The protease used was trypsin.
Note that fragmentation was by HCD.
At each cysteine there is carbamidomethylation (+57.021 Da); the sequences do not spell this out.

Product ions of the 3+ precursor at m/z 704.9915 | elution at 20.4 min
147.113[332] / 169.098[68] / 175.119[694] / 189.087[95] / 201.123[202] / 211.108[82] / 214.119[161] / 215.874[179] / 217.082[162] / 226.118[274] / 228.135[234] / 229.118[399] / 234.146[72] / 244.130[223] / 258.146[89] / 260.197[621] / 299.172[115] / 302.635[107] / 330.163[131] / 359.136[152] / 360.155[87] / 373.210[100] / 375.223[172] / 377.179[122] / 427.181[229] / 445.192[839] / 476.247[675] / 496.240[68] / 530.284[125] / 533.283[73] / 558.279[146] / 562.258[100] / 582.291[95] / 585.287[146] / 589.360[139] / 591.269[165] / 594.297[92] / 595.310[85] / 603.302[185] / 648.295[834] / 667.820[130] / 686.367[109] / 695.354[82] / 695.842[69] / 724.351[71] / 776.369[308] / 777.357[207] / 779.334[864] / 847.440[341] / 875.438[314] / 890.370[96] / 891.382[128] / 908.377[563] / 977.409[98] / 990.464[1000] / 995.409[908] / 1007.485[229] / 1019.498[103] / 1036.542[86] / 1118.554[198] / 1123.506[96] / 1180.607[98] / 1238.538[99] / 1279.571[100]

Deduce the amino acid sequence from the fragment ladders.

For the precursor at m/z 704.9915 in charge state 3+, the neutral mass is 2111.953 Da.

y-ion series, C-terminus onward, starting at 19.018 (water plus a proton):
y1 175.119: +156.101 = R
y(n) 476.247: +301.128 = a stretch of undetermined residues
y(n) 591.269: +115.022 = D
y(n) 648.295: +57.026 = G
y(n) 779.334: +131.039 = M
y(n) 908.377: +129.043 = E
y(n) 995.409: +87.032 = S
y(n) 1123.506: +128.097 = K
y(n) 1238.538: +115.032 = D
Subtract the last y ion from the whole peptide (MH+): 874.42 = a stretch of undetermined residues

b ladder, starting at 1.007 for a proton, read from the N-terminus:
b2 214.119: +213.112 = possibly G + R, or N + V (order not shown)
b3 377.179: +163.060 = Y
b4 533.283: +156.104 = R
b6 776.369: +243.086 = possibly D + Q, or E + N, or G + W (order not shown)
b7 875.438: +99.069 = V
b8 990.464: +115.026 = D
b9 1118.554: +128.090 = K

These steps get as far as [213.112]YR[243.086]VDKSEMGD[301.128]R, leaving the gaps open.

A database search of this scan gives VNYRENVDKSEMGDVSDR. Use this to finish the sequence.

213.112: VN, 213.111 by calculation
243.086: EN, 243.086 by calculation
301.128: VSD, 301.127 by calculation
The whole peptide comes to 2111.954 Da, against 2111.953 measured.

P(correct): 99%
Peak identities: 175.119: y1, 189.087: internal-SE-CO, 214.119: b2, 217.082: internal-SE, 244.130: internal-DK, 360.155: b3-NH3, 377.179: b3, 476.247: y4, 533.283: b4, 562.258: y10++, 591.269: y5, 594.297: b10-H2O++, 603.302: b10++, 648.295: y6, 667.820: b11++, 776.369: b6, 779.334: y7, 847.440: a7, 875.438: b7, 890.370: y8-H2O, 908.377: y8, 990.464: b8, 995.409: y9, 1118.554: b9, 1123.506: y10, 1238.538: y11